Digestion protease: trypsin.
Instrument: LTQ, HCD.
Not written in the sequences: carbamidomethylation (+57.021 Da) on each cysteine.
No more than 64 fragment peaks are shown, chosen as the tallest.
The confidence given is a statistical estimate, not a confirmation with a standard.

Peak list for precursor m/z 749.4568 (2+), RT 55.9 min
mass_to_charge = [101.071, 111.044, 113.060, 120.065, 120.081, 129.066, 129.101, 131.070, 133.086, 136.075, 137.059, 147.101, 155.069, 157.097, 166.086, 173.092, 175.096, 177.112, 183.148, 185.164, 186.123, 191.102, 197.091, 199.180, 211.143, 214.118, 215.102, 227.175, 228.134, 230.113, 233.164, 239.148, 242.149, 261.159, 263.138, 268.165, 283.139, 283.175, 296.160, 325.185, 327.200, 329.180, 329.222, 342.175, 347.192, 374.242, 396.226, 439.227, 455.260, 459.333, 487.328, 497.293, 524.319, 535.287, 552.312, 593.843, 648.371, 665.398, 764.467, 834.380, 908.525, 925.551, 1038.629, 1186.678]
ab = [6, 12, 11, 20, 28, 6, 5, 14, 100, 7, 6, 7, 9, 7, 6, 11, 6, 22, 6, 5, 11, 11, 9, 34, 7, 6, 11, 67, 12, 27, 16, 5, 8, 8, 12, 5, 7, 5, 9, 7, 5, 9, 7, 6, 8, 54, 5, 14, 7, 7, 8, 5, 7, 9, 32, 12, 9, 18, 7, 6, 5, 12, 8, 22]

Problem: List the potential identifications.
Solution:
1) LIFIPINNIIVGAT	secure

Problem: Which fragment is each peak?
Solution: [(120.065, "y1"), (120.081, "immonium F"), (173.092, "y2-H2O"), (191.102, "y2"), (199.180, "a2"), (227.175, "b2"), (228.134, "internal VGA"), (230.113, "y3-H2O"), (325.185, "internal PIN"), (329.180, "y4-H2O"), (342.175, "internal INN"), (347.192, "y4"), (374.242, "b3"), (439.227, "internal PINN"), (455.260, "internal INNI"), (459.333, "a4"), (487.328, "b4"), (552.312, "internal PINNI"), (665.398, "internal PINNII"), (908.525, "b8-NH3"), (925.551, "b8"), (1038.629, "b9")]

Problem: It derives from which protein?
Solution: Protein transport protein Sec61 subunit gamma-1 (SEC61G1, P0DI74), residues 56 to 69; the same sequence is also encoded elsewhere (other genes: 2).

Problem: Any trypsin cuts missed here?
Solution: No, none.